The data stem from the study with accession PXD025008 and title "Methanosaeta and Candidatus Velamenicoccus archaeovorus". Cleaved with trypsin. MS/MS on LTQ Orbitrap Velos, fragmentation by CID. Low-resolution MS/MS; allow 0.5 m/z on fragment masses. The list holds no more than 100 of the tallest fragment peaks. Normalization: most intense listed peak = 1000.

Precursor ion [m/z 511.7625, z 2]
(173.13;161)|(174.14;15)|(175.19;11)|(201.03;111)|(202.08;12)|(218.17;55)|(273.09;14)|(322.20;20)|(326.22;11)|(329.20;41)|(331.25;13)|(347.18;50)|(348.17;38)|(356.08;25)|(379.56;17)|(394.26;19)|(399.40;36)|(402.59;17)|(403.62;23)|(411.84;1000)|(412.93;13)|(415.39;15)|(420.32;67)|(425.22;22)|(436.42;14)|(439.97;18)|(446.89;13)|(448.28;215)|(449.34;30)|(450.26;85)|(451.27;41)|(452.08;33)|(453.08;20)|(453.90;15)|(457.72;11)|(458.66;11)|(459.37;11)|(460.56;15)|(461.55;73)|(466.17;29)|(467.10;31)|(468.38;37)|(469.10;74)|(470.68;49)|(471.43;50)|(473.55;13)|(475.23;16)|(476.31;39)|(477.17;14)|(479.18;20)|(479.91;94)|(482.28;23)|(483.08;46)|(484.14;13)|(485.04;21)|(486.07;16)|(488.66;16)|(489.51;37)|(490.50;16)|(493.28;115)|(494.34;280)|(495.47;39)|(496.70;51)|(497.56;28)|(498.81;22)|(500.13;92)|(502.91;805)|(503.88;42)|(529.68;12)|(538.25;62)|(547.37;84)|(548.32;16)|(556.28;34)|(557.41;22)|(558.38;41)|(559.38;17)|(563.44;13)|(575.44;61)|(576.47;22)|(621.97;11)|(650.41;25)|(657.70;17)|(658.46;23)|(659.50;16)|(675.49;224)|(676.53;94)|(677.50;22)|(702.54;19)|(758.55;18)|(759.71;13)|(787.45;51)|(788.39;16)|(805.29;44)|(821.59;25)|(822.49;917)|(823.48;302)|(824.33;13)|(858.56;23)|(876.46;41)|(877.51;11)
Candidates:
1) TVM(ox)QVTEAK (confidence 99%)
Modified residues: oxidation on M3
Elemental formula: C42H75N11O16S
Precursor error: -0.9 ppm
Matched intensity: 63%
Bond coverage: 7 of 8
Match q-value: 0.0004
Neutral mass: 1021.510 Da
Residues the ladder does not order: T1-V2
Fragment matches: y2 at 218.17 | y3 at 347.18 | y4 at 448.28 | y5 at 547.37 | y6 at 675.49 | y7 at 822.49 | y7^2 at 411.84 | b2 at 201.03 | b4 at 476.31 | b5 at 575.44 | b8 at 876.46 | b5-NH3 at 558.38 | b7-H2O at 787.45 | b8-H2O at 858.56 | a2 at 173.13 | parent-H2O^2 at 502.91 | y4+i at 449.34 | b4+i at 477.17 | y5+i at 548.32 | b5-NH3+i at 559.38 | b5+i at 576.47 | y7+i at 823.48 | b8+i at 877.51